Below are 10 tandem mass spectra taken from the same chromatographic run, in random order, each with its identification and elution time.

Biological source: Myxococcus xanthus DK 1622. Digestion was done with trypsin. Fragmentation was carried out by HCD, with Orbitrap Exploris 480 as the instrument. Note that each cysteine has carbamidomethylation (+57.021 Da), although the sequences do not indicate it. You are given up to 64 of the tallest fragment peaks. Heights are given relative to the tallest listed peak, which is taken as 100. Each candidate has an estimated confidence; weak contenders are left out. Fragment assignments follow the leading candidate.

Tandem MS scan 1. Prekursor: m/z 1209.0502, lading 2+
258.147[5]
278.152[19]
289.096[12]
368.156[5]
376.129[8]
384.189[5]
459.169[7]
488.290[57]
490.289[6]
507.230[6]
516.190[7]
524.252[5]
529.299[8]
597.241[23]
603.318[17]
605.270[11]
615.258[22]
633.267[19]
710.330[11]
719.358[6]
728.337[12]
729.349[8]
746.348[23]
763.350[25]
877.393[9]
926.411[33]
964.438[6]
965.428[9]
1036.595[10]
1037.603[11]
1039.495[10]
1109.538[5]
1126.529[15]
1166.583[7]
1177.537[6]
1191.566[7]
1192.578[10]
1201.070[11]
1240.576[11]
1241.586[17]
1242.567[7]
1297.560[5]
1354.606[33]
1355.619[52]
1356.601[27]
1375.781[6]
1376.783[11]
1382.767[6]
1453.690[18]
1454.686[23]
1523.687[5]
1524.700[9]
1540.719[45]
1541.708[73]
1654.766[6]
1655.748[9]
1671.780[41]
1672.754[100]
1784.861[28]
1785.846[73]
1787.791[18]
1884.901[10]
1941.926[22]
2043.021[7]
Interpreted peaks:
* 278.152 = y2
* 488.290 = y4
* 603.318 = y5
* 763.350 = y6
* 926.411 = y7
* 1039.495 = y8
* 1126.529 = y9
* 1240.576 = y10
* 1354.606 = y11
* 1453.690 = y12
* 1540.719 = y13
* 1784.861 = y15
* 289.096 = b3
* 376.129 = b4
* 633.267 = b7
* 746.348 = b8
* 877.393 = b9
* 964.438 = b10
* 1177.537 = b12
* 1654.766 = b16
* 1523.687 = y13-NH3
* 459.169 = b5-H2O
* 516.190 = b6-H2O
* 615.258 = b7-H2O
* 728.337 = b8-H2O
* 605.270 = a7
* 258.147 = int. TGV
* 1355.619 = y11 isotope
* 1454.686 = y12 isotope
* 1524.700 = y13-NH3 isotope
Assignment: GCASTGVIMSVNNSLYCDPIMK
Conf.: 0.99
RT: 31.6 min

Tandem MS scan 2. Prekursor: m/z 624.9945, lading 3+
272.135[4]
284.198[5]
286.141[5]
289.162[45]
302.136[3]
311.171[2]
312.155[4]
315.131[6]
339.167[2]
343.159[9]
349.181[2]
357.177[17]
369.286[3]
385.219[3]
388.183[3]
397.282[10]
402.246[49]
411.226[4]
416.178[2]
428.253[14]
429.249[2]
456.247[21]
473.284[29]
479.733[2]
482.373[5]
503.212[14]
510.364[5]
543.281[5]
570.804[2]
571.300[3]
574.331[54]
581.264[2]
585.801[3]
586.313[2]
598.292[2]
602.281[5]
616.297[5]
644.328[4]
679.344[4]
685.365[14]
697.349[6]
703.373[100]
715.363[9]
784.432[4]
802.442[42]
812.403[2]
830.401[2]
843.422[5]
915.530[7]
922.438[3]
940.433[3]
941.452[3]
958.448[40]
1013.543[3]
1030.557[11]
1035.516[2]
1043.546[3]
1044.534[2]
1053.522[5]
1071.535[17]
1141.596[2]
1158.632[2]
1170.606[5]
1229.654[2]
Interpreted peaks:
* 289.162 = y3
* 402.246 = y4
* 473.284 = y5
* 574.331 = y6
* 703.373 = y7
* 802.442 = y8
* 915.530 = y9
* 1030.557 = y10
* 1229.654 = y12
* 357.177 = b4
* 456.247 = b5
* 543.281 = b6
* 644.328 = b7
* 715.363 = b8
* 843.422 = b9
* 958.448 = b10
* 1071.535 = b11
* 1170.606 = b12
* 272.135 = y3-NH3
* 385.219 = y4-NH3
* 685.365 = y7-H2O
* 784.432 = y8-H2O
* 1141.596 = y11-NH3
* 570.804 = y11-H2O(2+)
* 571.300 = y11-NH3(2+)
* 339.167 = b4-H2O
* 697.349 = b8-H2O
* 940.433 = b10-H2O
* 1053.522 = b11-H2O
* 428.253 = a5
* 286.141 = int. GID
* 302.136 = int. DVS
* 315.131 = int. AQD
* 388.183 = int. STAQ
* 416.178 = int. TAQD
Assignment: AGIDVSTAQDLVETALGGR
Conf.: 0.99
RT: 38.7 min

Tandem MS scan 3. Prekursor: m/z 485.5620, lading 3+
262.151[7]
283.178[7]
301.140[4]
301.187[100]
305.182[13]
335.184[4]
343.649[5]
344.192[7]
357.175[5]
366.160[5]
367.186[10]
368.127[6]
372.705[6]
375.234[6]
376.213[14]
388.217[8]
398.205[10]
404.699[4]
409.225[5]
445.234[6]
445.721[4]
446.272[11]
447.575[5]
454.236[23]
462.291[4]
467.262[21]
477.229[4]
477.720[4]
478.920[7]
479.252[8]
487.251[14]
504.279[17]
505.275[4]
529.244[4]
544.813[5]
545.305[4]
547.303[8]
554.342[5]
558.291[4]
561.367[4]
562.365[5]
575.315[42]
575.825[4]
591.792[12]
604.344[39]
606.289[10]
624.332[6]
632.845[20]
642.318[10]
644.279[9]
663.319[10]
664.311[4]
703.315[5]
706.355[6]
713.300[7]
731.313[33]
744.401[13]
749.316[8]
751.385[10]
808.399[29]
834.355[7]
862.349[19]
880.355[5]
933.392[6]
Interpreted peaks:
* 305.182 = y3
* 376.213 = y4
* 504.279 = y5
* 575.315 = y6
* 706.355 = y7
* 606.289 = y11(2+)
* 663.319 = y12(2+)
* 749.316 = b6
* 880.355 = b7
* 487.251 = y5-NH3
* 558.291 = y6-NH3
* 529.244 = b4-H2O
* 644.279 = b5-H2O
* 731.313 = b6-H2O
* 366.160 = b6-H2O(2+)
* 862.349 = b7-H2O
* 933.392 = b8-H2O
Assignment: ENFRDSMAQASAK
Conf.: 0.99
Probably mixed in: YGM[+15.9949]GTAISR, charge 2, m/z 486.23; its peaks: y2 262.151, b3 368.127, y3 375.234, y4 446.272, y6 604.344, y8 808.399
RT: 13.4 min

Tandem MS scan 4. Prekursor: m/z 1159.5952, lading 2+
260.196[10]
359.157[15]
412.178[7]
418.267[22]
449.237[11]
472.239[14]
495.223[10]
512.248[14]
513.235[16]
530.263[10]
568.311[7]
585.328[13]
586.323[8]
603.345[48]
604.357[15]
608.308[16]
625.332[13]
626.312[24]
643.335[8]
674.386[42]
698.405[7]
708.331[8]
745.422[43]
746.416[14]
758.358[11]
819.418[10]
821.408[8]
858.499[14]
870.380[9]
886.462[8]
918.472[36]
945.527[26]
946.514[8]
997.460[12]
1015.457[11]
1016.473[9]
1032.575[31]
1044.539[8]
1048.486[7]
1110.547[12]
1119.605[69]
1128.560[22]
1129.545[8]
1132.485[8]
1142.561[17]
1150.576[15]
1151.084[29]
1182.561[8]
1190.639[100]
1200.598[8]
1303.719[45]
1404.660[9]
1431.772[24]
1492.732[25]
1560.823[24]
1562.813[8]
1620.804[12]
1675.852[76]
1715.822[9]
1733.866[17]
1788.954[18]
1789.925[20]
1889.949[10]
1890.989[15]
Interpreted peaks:
* 260.196 = y2
* 418.267 = y4
* 603.345 = y6
* 674.386 = y7
* 745.422 = y8
* 858.499 = y9
* 945.527 = y10
* 1032.575 = y11
* 1119.605 = y12
* 1190.639 = y13
* 1303.719 = y14
* 1431.772 = y15
* 1560.823 = y16
* 1675.852 = y17
* 1788.954 = y18
* 1889.949 = y19
* 530.263 = b6
* 643.335 = b7
* 758.358 = b8
* 1015.457 = b10
* 1128.560 = b11
* 1715.822 = b18
* 585.328 = y6-H2O
* 586.323 = y6-NH3
* 886.462 = y18-NH3(2+)
* 412.178 = b5-NH3
* 512.248 = b6-H2O
* 513.235 = b6-NH3
* 625.332 = b7-H2O
* 626.312 = b7-NH3
* 870.380 = b9-NH3
* 997.460 = b10-H2O
* 1110.547 = b11-H2O
* 1182.561 = b12-NH3
* 1150.576 = precursor-H2O(2+)
* 1151.084 = precursor-NH3(2+)
Assignment: GSLGNTIDEQLASSSLAAGQSALK
Conf.: 0.99
RT: 30.1 min

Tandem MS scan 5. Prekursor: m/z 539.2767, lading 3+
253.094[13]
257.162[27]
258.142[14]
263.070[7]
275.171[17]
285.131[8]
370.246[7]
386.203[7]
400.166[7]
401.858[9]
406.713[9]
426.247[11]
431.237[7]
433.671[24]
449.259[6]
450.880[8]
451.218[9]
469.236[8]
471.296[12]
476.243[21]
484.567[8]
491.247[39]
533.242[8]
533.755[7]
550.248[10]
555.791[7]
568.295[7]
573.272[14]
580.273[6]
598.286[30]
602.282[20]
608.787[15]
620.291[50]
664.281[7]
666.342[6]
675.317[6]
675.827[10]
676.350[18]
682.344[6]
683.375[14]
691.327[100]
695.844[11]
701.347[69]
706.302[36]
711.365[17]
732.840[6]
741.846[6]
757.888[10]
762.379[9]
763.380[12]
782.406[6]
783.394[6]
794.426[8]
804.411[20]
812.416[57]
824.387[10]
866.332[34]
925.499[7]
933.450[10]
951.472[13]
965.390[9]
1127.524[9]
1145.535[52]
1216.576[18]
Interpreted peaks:
* 275.171 = y2
* 491.247 = y4
* 620.291 = y5
* 691.327 = y6
* 804.411 = y7
* 933.450 = y8
* 1145.535 = y10
* 573.272 = y10(2+)
* 1216.576 = y11
* 608.787 = y11(2+)
* 701.347 = y13(2+)
* 757.888 = y14(2+)
* 471.296 = b5
* 683.375 = b7
* 812.416 = b8
* 406.713 = b8(2+)
* 925.499 = b9
* 257.162 = y2-H2O
* 258.142 = y2-NH3
* 386.203 = y3-H2O
* 602.282 = y5-H2O
* 1127.524 = y10-H2O
* 666.342 = b7-NH3
* 370.246 = int. LGKA
Assignment: TLGKAPDELAESEQK
Conf.: 0.99
RT: 14.7 min

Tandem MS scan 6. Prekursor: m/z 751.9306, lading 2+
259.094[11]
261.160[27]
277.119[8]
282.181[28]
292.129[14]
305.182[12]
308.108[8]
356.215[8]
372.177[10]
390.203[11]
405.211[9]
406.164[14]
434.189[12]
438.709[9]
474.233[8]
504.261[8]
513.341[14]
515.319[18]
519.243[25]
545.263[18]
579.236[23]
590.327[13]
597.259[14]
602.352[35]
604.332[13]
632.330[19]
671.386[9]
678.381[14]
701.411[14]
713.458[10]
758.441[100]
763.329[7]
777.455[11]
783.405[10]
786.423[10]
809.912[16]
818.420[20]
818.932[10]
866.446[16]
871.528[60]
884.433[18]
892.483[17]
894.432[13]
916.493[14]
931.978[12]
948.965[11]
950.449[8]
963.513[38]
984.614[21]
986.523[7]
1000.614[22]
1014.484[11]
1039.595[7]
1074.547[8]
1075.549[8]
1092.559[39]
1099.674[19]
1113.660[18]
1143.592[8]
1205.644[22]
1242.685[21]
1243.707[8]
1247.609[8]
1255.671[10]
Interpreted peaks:
* 305.182 = y3
* 515.319 = y5
* 602.352 = y6
* 701.411 = y7
* 758.441 = y8
* 871.528 = y9
* 984.614 = y10
* 1113.660 = y11
* 1242.685 = y12
* 261.160 = b2
* 390.203 = b3
* 519.243 = b4
* 632.330 = b5
* 604.332 = a5
* 372.177 = int. EEL
* 406.164 = int. FEE
Assignment: LFEELLGVSPISAK
Conf.: 0.99
Probably mixed in: VSLLEADVAFDVVK, charge 2, m/z 752.92; its peaks: y6 678.381, y7 777.455, y8 892.483, y9 963.513, y10 1092.559, y11 1205.644
RT: 35.5 min

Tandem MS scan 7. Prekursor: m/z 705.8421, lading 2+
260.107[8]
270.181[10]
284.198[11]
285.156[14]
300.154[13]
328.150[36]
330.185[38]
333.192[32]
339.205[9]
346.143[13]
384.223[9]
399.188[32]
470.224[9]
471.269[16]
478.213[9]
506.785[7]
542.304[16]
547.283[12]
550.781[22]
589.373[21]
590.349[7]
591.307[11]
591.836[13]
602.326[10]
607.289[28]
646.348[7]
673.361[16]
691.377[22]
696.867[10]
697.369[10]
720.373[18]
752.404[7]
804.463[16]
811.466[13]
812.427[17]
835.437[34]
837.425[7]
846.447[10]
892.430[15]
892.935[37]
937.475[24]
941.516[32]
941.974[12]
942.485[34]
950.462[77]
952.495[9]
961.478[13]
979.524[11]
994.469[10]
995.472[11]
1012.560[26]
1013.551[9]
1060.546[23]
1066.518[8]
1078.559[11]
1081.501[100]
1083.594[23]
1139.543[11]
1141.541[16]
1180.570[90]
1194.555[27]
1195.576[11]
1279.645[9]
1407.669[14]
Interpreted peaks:
* 589.373 = y5
* 835.437 = y7
* 950.462 = y8
* 1081.501 = y9
* 1180.570 = y10
* 1279.645 = y11
* 330.185 = b3
* 346.143 = int. VMD
Assignment: MVVMDMDSTLIR
Conf.: 0.99
RT: 30.4 min

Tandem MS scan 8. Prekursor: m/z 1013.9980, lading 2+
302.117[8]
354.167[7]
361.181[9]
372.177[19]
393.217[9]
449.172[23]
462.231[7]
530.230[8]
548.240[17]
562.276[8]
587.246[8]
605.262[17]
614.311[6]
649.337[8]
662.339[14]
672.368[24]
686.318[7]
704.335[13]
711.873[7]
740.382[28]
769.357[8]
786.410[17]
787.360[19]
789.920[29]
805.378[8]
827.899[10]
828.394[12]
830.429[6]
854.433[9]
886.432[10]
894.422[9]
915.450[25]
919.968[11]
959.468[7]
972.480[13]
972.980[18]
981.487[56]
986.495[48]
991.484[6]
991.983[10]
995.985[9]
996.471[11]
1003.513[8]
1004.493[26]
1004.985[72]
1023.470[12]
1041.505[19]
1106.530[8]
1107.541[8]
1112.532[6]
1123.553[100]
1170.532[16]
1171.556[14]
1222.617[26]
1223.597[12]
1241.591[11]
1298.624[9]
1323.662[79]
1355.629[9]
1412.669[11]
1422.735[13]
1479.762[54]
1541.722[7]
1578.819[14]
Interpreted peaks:
* 361.181 = y3
* 462.231 = y4
* 672.368 = y6
* 786.410 = y7
* 915.450 = y8
* 986.495 = y9
* 1123.553 = y10
* 562.276 = y10(2+)
* 1222.617 = y11
* 1323.662 = y12
* 662.339 = y12(2+)
* 1422.735 = y13
* 711.873 = y13(2+)
* 1479.762 = y14
* 740.382 = y14(2+)
* 1578.819 = y15
* 789.920 = y15(2+)
* 854.433 = y16(2+)
* 919.968 = y17(2+)
* 449.172 = b4
* 548.240 = b5
* 605.262 = b6
* 704.335 = b7
* 805.378 = b8
* 1041.505 = b10
* 1112.532 = b11
* 1241.591 = b12
* 1355.629 = b13
* 1106.530 = y10-NH3
* 302.117 = b3-H2O
* 530.230 = b5-H2O
* 587.246 = b6-H2O
* 686.318 = b7-H2O
* 787.360 = b8-H2O
* 886.432 = b9-H2O
* 1004.985 = precursor-H2O(2+)
* 1107.541 = y10-NH3 isotope
Assignment: TSMEVGVTVHAENPLTGER
Conf.: 0.99
RT: 23.3 min

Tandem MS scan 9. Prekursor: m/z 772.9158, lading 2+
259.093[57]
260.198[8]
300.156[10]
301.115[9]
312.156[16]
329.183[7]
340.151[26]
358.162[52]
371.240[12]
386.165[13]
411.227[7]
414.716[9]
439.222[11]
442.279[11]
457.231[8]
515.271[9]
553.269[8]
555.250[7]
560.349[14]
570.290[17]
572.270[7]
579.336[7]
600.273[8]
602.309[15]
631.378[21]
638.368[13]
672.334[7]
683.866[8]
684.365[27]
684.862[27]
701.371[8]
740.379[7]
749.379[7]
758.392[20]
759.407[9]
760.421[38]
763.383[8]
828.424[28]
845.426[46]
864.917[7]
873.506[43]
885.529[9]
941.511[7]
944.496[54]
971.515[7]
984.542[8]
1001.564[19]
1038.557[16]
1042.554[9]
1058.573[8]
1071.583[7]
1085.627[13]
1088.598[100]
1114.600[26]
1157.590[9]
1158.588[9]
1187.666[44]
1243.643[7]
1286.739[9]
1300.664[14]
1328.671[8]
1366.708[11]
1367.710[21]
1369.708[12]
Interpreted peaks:
* 260.198 = y2
* 631.378 = y7
* 760.421 = y8
* 873.506 = y9
* 1001.564 = y10
* 1088.598 = y11
* 1187.666 = y12
* 1286.739 = y13
* 259.093 = b2
* 358.162 = b3
* 457.231 = b4
* 984.542 = y10-NH3
* 340.151 = b3-H2O
* 439.222 = b4-H2O
* 329.183 = int. SQL
Assignment: EEVVSQLEAGGSVLK
Conf.: 0.90
Probably mixed in: LDASQACAEPLDAYDLHAPVR, charge 3, m/z 771.37; its peaks: b3 300.156, y3 371.240, y4 442.279, y5 579.336, y12 1366.708
RT: 25.3 min

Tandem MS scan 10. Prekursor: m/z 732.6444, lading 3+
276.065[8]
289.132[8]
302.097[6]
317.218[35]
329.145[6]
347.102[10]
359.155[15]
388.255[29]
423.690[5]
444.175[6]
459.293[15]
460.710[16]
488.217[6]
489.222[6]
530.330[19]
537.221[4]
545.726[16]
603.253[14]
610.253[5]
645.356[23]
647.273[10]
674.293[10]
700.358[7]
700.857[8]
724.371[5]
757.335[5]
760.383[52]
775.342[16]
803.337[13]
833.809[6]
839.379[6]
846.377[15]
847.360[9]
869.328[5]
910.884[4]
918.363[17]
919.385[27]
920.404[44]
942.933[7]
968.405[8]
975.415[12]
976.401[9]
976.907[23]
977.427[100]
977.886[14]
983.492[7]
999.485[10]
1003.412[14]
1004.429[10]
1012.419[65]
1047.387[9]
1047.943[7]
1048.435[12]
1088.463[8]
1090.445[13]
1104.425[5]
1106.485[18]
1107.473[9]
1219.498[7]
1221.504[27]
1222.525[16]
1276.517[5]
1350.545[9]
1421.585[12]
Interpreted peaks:
* 317.218 = y3
* 388.255 = y4
* 459.293 = y5
* 530.330 = y6
* 645.356 = y7
* 760.383 = y8
* 920.404 = y9
* 460.710 = y9(2+)
* 977.427 = y10
* 489.222 = y10(2+)
* 1106.485 = y11
* 1221.504 = y12
* 1350.545 = y13
* 1421.585 = y14
* 839.379 = y16(2+)
* 919.385 = y17(2+)
* 976.907 = y18(2+)
* 1012.419 = y19(2+)
* 1047.943 = y20(2+)
* 359.155 = b4
* 647.273 = b6
* 775.342 = b7
* 846.377 = b8
* 423.690 = b8(2+)
* 975.415 = b9
* 488.217 = b9(2+)
* 1090.445 = b10
* 545.726 = b10(2+)
* 1219.498 = b11
* 610.253 = b11(2+)
* 1276.517 = b12
* 833.809 = b15(2+)
* 869.328 = b16(2+)
* 1088.463 = y11-H2O
* 910.884 = y17-NH3(2+)
* 968.405 = y18-NH3(2+)
* 1003.412 = y19-H2O(2+)
* 757.335 = b7-H2O
* 537.221 = b10-NH3(2+)
* 276.065 = int. DC
* 289.132 = int. CK
* 302.097 = int. DEG
* 329.145 = int. QAE
* 347.102 = int. ADC
* 444.175 = int. QAED
Assignment: TAADCKQAEDEGCDDAAALGK
Conf.: 0.99
RT: 13.4 min